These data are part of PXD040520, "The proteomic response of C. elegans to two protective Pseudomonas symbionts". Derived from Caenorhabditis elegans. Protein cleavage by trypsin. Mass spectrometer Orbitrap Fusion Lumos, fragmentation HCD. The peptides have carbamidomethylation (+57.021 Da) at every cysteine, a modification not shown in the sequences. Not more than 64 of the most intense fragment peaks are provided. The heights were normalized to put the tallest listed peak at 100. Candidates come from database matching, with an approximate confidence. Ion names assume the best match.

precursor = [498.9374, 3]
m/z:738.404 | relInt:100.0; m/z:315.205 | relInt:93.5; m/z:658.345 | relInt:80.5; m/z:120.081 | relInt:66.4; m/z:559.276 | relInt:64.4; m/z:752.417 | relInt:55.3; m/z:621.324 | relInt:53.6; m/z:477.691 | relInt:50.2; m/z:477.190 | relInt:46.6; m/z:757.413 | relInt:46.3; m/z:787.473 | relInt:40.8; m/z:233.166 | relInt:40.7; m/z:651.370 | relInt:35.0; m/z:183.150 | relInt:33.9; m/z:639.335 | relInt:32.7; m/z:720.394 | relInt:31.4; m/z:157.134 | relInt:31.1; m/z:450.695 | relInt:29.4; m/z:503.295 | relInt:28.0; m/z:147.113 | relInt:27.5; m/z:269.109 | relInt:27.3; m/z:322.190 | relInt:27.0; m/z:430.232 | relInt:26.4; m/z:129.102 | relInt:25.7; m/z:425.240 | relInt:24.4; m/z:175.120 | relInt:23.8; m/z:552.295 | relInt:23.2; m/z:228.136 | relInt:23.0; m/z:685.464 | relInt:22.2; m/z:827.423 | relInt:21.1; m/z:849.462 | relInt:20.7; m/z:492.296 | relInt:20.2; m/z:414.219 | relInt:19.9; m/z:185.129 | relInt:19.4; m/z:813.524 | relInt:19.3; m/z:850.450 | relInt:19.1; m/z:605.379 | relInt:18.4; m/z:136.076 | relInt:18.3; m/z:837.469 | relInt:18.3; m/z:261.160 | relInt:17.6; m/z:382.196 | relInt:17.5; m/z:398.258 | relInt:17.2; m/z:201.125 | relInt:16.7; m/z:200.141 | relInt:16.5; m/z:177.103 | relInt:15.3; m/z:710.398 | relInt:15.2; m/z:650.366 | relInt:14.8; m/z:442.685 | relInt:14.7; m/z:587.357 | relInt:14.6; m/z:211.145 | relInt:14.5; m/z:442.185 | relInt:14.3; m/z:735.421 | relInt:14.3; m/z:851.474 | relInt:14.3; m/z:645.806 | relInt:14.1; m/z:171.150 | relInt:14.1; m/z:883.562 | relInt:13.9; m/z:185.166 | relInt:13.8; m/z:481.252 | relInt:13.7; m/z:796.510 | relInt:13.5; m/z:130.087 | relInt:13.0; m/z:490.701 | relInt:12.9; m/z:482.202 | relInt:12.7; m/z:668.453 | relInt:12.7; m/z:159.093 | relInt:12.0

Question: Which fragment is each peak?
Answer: 147.113 = y1; 315.205 = y3; 430.232 = y4; 559.276 = y5; 658.345 = y6; 757.413 = y7; 269.109 = b2; 382.196 = b3; 552.295 = b5; 639.335 = b6; 738.404 = b7; 837.469 = b8; 129.102 = y1-H2O; 130.087 = y1-NH3; 200.141 = y2-H2O; 201.125 = y2-NH3; 621.324 = b6-H2O; 720.394 = b7-H2O

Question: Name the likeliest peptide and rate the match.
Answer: MHLGISVVVEDPAK (confident, 99%)

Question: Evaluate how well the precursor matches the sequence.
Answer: The calculated m/z equals 498.9377; accordingly, the error equals -0.6 ppm.

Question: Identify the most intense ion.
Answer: The ion b7 gives the peak at m/z 738.404; it corresponds to the first 7 residues (MHLGISV), charge 1+.

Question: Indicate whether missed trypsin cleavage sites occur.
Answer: None present.

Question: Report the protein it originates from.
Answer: T-complex protein 1 subunit alpha (cct-1, P41988), residues 249 to 262.